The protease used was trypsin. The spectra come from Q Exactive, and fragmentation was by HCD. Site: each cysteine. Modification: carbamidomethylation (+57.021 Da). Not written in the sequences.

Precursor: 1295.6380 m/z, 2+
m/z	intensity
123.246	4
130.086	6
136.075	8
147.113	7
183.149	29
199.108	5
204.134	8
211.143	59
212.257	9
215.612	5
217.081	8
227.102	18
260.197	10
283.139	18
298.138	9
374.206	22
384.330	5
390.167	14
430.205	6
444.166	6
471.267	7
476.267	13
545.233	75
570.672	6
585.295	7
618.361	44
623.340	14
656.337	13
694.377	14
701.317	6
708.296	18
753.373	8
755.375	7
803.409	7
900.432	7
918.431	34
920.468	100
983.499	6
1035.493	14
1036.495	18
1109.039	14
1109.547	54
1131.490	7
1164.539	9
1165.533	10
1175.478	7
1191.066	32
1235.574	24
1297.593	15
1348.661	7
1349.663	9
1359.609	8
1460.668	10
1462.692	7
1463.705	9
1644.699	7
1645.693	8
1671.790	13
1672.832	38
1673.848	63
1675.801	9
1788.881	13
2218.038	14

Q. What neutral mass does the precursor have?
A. The expression (m/z − 1.00728) × 2 evaluates to 2589.261 Da.

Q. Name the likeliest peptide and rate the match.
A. PLYPGGAFDPLNLAEDPEAFSELK [0.99]

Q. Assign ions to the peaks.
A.
920.468,y8
545.233,int(PGGAFD)
1673.848,y15 13C
211.143,b2
1672.832,y15
918.431,b9
183.149,a2
1235.574,y11
374.206,b3
1036.495,y9 13C
227.102,int(PE)
283.139,int(PGGA)
1035.493,y9
623.340,y5
694.377,y6
1109.039,y21 2+
656.337,b7
476.267,y4
1165.533,y10 13C
260.197,y2
1349.663,y12 13C
298.138,int(PEA)
1463.705,y13 13C
1164.539,y10
136.075,imm(Y)
217.081,int(SE)
900.432,b9-H2O
147.113,y1
803.409,b8
585.295,b6
1348.661,y12
471.267,b4
1462.692,y13
430.205,int(PGGAF)
130.086,y1-NH3
199.108,int(PE-CO)

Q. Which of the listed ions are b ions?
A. b2, b3, b4, b6, b7, b8 and b9.

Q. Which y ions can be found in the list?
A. y1, y2, y4, y5, y6, y8, y9, y10, y11, y12, y13, y15 and y21.

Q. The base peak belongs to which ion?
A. Identity of m/z 920.468: y8 - the last 8 residues (PEAFSELK), charge 1+.